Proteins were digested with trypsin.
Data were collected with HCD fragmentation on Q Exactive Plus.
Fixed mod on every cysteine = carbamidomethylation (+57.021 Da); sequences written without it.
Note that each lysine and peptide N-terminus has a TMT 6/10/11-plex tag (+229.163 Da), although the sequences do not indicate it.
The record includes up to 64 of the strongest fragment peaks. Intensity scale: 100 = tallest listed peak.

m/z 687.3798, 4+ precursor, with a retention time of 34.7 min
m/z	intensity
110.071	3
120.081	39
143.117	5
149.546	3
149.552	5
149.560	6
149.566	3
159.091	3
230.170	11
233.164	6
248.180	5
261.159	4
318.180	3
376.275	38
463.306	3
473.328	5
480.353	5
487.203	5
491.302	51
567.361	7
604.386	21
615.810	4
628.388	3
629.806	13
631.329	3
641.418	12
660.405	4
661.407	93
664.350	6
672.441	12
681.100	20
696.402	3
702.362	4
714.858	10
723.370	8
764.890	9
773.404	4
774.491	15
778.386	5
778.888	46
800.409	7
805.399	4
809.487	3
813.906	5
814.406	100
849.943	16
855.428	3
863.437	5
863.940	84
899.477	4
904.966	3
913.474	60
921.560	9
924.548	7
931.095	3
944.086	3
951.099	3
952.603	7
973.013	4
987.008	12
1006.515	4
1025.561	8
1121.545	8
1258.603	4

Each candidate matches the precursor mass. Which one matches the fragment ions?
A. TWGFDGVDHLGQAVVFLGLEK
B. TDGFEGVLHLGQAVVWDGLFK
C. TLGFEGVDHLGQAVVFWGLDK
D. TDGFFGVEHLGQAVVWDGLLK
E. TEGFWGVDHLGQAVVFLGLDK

The answer is E. Matched b and y ions: 2 for A, 2 for B, 5 for C, 3 for D and 17 for E.

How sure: high, 99%
Identified fragments:
- y1, 376.275
- y2, 491.302
- y3, 604.386
- y4, 661.407
- y5, 774.491
- y6, 921.560
- b4, 664.350
- b7, 1006.515
- b8, 1121.545
- b9, 1258.603
- b9(2+), 629.806
- b11(2+), 714.858
- b12(2+), 778.888
- b13(2+), 814.406
- b14(2+), 863.940
- b15(2+), 913.474
- b16(2+), 987.008
- b13-18(2+), 805.399
- b14-17(2+), 855.428
- b15-17(2+), 904.966
- FL-28 internal, 233.164
- FL internal, 261.159
- FLG internal, 318.180
- H immonium, 110.071
- F immonium, 120.081
- W immonium, 159.091
- tag ion, 230.170